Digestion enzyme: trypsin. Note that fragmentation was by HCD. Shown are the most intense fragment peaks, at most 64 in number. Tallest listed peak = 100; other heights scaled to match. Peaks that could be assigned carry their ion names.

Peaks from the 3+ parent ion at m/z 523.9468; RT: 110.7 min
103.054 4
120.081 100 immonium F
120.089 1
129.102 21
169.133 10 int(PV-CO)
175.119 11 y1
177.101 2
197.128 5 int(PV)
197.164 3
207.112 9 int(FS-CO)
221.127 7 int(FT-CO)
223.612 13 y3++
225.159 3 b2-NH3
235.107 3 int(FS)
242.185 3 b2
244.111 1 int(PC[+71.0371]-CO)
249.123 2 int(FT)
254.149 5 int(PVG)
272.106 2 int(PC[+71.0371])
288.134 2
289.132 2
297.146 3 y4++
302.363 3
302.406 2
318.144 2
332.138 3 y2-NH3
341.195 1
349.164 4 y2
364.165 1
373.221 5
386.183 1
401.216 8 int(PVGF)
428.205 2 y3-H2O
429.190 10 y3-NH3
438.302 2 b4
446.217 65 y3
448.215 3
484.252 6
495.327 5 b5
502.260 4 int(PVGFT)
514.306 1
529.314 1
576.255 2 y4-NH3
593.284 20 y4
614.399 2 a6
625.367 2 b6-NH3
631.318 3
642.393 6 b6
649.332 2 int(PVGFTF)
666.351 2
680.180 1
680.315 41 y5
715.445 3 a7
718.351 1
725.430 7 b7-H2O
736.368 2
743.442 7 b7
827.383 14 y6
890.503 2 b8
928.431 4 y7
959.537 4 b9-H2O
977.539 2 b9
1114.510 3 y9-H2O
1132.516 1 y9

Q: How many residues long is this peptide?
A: 13 residues long.

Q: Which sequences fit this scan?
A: KLPVGFTFSFPC[+71.0371]R, probability 90%

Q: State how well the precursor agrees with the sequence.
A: Since the calculated m/z is 523.9464, the error works out to +0.8 ppm.

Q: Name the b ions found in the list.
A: b2, b4, b5, b6, b7, b8 and b9.

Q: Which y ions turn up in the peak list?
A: y1, y2, y3, y4, y5, y6, y7 and y9.